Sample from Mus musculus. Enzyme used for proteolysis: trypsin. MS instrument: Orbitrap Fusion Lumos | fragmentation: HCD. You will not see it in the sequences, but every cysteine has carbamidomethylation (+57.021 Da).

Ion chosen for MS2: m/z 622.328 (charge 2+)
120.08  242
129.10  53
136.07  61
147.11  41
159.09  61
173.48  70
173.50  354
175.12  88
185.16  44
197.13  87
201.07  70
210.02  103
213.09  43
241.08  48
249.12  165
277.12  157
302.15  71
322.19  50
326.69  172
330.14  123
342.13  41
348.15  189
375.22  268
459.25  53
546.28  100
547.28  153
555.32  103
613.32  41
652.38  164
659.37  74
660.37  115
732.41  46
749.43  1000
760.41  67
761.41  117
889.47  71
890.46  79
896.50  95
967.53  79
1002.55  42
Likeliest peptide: EFAFPPPVSPR
Estimated confidence: 0.99
Mods: none; Matched intensity: 60%; Bond coverage: 6 of 10; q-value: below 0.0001; From protein: E3 ubiquitin-protein ligase CBL-B (Cblb, Q3TTA7); Protein positions: 969-979
Interpreted peaks:
immonium F: 120.08
y1: 175.12
PV internal: 197.13
a2: 249.12
b2: 277.12
y6^2: 326.69
b3-H2O: 330.14
b3: 348.15
y7^2: 375.22
y5: 555.32
precursor-H2O^2: 613.32
y6: 652.38
y7-NH3: 732.41
y7: 749.43
y8: 896.50
y9: 967.53